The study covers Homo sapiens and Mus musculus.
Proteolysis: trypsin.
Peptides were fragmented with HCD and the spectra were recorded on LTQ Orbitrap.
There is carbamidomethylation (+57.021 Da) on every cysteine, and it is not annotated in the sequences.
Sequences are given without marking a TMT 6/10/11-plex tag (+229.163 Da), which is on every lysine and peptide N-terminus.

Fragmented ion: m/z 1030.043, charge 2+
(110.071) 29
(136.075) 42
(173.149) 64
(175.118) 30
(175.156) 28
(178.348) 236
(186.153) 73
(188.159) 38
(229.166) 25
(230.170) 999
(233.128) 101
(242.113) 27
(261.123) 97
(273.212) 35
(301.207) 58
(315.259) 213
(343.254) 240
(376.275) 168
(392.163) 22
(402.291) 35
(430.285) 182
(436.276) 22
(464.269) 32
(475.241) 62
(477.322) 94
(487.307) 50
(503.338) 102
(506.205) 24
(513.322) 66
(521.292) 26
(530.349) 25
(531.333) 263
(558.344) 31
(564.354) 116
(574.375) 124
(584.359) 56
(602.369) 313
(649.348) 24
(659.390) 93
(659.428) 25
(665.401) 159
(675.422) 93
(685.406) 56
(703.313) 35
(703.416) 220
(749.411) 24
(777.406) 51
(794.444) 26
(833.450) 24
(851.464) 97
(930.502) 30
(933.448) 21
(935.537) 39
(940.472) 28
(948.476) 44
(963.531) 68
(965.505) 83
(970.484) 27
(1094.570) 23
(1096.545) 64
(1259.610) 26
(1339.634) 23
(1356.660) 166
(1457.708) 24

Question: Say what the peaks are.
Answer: 376.275 is y1 +K, 477.322 is y2 +T, 564.354 is y3 +S, 665.401 is y4 +T, 794.444 is y5 +E, 851.464 is y6 +G, 965.505 is y7 +N, 1096.545 is y8 +M, 1259.610 is y9 +Y, 1356.660 is y10 +P, 1457.708 is y11 +T, 343.254 is b1 +I, 430.285 is b2 +S, 531.333 is b3 +T, 602.369 is b4 +A, 703.416 is b5 +T, 963.531 is b7 +PY, 1094.570 is b8 +M, 833.450 is y6-H2O, 948.476 is y7-NH3, 1339.634 is y10-NH3, 513.322 is b3-H2O, 584.359 is b4-H2O, 685.406 is b5-H2O, 315.259 is a1, 402.291 is a2, 503.338 is a3, 574.375 is a4, 675.422 is a5, 935.537 is a7, 233.128 is int PY-CO, 261.123 is int PY, 392.163 is int PYM, 506.205 is int PYMN, 136.075 is Y immonium, 230.170 is intact tag

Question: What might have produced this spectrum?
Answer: ISTATPYMNGETSTK, high, 99%

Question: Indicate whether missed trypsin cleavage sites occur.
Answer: The peptide contains none.

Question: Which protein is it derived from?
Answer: Phosphatidylinositol 4,5-bisphosphate 3-kinase catalytic subunit alpha isoform (PIK3CA, P42336, Homo sapiens), residues 311 to 325 (other genes whose proteins hold it: 1).

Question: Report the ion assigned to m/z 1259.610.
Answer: The signal at m/z 1259.610 corresponds to y9, namely the last 9 residues (YMNGETSTK), charge 1+.

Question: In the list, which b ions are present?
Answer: b1, b2, b3, b4, b5, b7 and b8.